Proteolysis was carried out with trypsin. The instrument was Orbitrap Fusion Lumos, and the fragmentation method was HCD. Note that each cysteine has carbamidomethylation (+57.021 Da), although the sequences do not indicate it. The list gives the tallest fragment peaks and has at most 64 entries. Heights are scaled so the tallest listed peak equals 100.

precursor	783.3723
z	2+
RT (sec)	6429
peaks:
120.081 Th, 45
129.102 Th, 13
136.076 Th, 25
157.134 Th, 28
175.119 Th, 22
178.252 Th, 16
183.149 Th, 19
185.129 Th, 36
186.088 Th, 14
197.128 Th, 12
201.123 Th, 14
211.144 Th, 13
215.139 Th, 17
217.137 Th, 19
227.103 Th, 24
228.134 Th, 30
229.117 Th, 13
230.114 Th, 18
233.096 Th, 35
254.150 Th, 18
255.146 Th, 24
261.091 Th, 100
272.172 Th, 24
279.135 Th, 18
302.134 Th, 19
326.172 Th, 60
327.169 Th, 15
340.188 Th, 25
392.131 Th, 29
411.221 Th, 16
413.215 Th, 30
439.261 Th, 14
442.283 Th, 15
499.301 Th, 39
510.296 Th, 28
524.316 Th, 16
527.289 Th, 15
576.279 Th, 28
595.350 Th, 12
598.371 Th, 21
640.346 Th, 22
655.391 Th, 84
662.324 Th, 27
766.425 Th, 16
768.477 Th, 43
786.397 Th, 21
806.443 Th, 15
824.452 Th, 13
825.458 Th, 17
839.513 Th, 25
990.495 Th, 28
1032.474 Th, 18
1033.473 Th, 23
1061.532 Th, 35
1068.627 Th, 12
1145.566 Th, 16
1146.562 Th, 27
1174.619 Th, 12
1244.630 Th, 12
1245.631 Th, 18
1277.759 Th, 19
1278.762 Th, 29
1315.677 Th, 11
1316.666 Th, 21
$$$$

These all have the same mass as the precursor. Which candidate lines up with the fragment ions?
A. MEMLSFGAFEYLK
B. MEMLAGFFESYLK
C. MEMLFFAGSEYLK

Candidate B.

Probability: 0.99
Fragment matches: Imm-F = 120.081 | y1-H2O = 129.102 | Imm-Y = 136.076 | a2 = 233.096 | b2 = 261.091 | b3 = 392.131 | y4 = 510.296 | y6 = 786.397 | y8 = 990.495 | y9 = 1061.532 | y10 = 1174.619